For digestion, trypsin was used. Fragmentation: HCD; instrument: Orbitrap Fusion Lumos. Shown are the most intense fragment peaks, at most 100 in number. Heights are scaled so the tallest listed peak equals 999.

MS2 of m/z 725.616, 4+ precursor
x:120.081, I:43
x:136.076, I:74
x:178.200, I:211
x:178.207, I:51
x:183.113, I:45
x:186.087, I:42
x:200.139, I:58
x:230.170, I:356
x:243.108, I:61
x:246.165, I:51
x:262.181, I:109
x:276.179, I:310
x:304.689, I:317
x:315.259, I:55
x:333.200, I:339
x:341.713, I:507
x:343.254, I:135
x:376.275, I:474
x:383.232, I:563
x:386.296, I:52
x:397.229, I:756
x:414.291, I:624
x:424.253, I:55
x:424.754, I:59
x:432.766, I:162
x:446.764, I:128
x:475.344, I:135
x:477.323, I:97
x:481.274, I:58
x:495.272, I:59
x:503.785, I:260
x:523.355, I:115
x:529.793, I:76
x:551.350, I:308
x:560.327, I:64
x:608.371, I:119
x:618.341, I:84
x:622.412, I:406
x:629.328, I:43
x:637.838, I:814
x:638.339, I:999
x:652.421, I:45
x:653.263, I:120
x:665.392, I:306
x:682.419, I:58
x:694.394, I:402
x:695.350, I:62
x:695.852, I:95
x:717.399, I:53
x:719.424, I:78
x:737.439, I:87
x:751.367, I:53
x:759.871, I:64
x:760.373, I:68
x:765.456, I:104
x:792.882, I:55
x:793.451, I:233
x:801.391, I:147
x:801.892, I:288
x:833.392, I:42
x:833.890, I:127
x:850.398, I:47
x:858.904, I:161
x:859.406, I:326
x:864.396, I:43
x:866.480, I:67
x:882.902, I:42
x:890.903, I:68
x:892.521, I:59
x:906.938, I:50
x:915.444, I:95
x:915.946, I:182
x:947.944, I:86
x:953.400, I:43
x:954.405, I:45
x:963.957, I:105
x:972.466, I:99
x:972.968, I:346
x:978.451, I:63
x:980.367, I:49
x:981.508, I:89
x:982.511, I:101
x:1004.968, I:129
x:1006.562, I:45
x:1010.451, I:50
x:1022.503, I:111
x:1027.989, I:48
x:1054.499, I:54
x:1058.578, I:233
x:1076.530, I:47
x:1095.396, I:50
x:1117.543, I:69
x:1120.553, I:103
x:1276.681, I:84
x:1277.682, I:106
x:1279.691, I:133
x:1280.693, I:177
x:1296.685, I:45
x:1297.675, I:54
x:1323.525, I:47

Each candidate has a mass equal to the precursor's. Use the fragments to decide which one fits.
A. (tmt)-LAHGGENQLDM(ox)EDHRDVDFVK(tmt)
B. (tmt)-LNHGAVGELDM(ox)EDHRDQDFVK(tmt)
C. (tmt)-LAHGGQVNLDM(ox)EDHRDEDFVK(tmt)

C

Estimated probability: 99%
What each peak is:
376.275: y1
475.344: y2
622.412: y3
737.439: y4
866.480: y5
981.508: y6
637.838: y8^2
695.350: y9^2
759.871: y10^2
833.392: y11^2
890.903: y12^2
343.254: b1
414.291: b2
551.350: b3
276.179: b3^2
608.371: b4
304.689: b4^2
665.392: b5
333.200: b5^2
793.451: b6
397.229: b6^2
892.521: b7
446.764: b7^2
1006.562: b8
503.785: b8^2
560.327: b9^2
719.424: y4-H2O
629.328: y8-NH3^2
751.367: y10-NH3^2
801.391: y11-CH4SO^2
858.904: y12-CH4SO^2
495.272: b8-NH3^2
315.259: a1
386.296: a2
523.355: a3
765.456: a6
186.087: internal GQ
243.108: internal GGQ
120.081: F immonium
230.170: cleaved tag
638.339: y8^2 13C
695.852: y9^2 13C
760.373: y10^2 13C
859.406: y12-CH4SO^2 13C
982.511: y6 13C